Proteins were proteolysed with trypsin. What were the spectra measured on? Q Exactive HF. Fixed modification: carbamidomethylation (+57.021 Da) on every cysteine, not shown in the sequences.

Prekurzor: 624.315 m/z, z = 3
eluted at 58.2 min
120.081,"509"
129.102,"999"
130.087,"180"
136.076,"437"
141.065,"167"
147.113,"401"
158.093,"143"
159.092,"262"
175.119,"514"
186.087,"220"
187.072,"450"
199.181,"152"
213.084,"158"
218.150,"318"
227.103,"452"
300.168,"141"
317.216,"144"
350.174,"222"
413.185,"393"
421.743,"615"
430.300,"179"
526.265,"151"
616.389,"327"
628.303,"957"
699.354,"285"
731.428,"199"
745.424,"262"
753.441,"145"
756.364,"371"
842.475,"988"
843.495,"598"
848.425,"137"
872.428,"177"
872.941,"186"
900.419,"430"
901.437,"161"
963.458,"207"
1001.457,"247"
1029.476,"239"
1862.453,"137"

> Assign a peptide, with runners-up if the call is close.
RGEGIDAGSGEPEWIVAK
Confidence: confident
Alternative assignments: none

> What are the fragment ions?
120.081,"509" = none
129.102,"999" = y1-18
130.087,"180" = y1-17
136.076,"437" = none
141.065,"167" = none
147.113,"401" = y1
158.093,"143" = none
159.092,"262" = imm. W
175.119,"514" = none
186.087,"220" = none
187.072,"450" = int(GE)
199.181,"152" = none
213.084,"158" = none
218.150,"318" = y2
227.103,"452" = int(EP)
300.168,"141" = int(WI)
317.216,"144" = y3
350.174,"222" = b7^2
413.185,"393" = int(PEW)
421.743,"615" = y7^2
430.300,"179" = y4
526.265,"151" = int(PEWI)
616.389,"327" = y5
628.303,"957" = b6
699.354,"285" = b7
731.428,"199" = none
745.424,"262" = y6
753.441,"145" = none
756.364,"371" = b8
842.475,"988" = y7
843.495,"598" = none
848.425,"137" = none
872.428,"177" = a10
872.941,"186" = none
900.419,"430" = b10
901.437,"161" = none
963.458,"207" = none
1001.457,"247" = none
1029.476,"239" = b11
1862.453,"137" = none

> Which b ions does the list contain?
b6, b7, b8, b10 and b11.